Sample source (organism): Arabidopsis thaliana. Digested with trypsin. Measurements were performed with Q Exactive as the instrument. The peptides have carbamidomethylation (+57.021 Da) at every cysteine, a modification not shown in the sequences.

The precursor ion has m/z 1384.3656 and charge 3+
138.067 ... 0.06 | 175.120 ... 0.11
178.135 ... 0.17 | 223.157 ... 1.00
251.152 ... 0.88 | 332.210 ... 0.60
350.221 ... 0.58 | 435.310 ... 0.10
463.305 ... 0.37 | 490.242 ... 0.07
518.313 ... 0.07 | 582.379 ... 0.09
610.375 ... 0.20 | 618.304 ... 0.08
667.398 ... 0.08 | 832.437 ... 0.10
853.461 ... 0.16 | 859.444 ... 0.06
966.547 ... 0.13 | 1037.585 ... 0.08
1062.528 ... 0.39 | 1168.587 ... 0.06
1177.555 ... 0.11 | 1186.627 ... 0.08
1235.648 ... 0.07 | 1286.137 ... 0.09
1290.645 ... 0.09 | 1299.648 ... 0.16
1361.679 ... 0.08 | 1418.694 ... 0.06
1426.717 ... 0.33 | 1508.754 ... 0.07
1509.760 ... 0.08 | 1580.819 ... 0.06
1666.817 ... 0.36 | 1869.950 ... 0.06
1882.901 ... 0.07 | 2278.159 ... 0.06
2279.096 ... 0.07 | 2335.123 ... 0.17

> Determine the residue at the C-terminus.
It is arginine (R).

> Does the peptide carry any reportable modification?
The answer is yes: oxidation on M11.

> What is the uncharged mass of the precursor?
Evaluating 3 × (m/z − 1.00728) gives 4150.075 Da.

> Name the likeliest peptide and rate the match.
HIVIFGGEIAM[+15.9949]DPLAHVGPGQLTDGTFALDTETLQWER [secure]

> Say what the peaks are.
175.120 y1 | 223.157 a2 | 251.152 b2 | 332.210 b3-H2O | 350.221 b3 | 435.310 a4 | 463.305 b4 | 490.242 y3 | 518.313 internal PLAHV | 582.379 a5 | 610.375 b5 | 618.304 y4 | 667.398 b6 | 832.437 y6 | 853.461 b8 | 859.444 b16++ | 966.547 b9 | 1037.585 b10 | 1062.528 y8 | 1177.555 y9 | 1235.648 b12-CH4SO | 1286.137 y23++ | 1290.645 y10 | 1299.648 b12 | 1361.679 y11 | 1426.717 y26++ | 1508.754 y12 | 1509.760 y12 iso1 | 1580.819 b15 | 1666.817 y14 | 1882.901 y16 | 2335.123 y21

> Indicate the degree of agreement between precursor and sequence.
Theory gives m/z 1384.3563; the error is then +6.7 ppm.

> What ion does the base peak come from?
That's a2 at m/z 223.157, in other words the first 2 residues (HI), charge 1+, minus CO.

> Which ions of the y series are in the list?
y1, y3, y4, y6, y8, y9, y10, y11, y12, y14, y16, y21, y23 and y26.